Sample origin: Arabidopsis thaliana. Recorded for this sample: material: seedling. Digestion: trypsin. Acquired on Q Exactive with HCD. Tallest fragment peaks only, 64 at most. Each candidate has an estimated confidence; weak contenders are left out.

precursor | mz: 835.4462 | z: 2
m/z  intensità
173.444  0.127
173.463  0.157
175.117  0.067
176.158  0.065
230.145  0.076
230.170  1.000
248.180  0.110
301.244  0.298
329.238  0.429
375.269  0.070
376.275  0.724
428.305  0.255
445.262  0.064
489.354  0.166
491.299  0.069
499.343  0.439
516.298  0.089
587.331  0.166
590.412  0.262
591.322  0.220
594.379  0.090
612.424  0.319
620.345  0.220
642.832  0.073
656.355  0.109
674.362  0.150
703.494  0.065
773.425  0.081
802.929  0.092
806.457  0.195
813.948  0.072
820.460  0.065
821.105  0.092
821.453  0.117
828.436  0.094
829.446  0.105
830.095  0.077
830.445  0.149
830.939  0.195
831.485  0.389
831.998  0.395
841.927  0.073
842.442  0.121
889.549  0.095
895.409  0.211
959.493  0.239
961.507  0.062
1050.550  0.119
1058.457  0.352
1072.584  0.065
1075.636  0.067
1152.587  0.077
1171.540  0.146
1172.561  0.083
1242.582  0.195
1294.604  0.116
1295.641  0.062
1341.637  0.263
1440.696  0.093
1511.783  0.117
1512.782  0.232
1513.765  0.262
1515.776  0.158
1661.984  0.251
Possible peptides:
  (+229.16)-VVAIYC(+57.02)DEDK(+229.16) | 99%
Modifications: a TMT 6/10/11-plex tag on the N-terminus, carbamidomethylation on C6 and a TMT 6/10/11-plex tag on K10
Calculated mass: 1668.8799 Da
Matched intensity: 45%
Bonds covered: 8 of 9
Order not fixed by the main ion series: C6-D7
Ion assignments: 230.170 is tag ion | 301.244 is a1+ | 329.238 is b1+ | 376.275 is y1+ | 428.305 is b2+ | 491.299 is y2+ | 499.343 is b3+ | 612.424 is b4+ | 620.345 is y3+ | 895.409 is y5+ | 1050.550 is b7+ | 1058.457 is y6+ | 1171.540 is y7+ | 1242.582 is y8+ | 1294.604 is b9+ | 1341.637 is y9+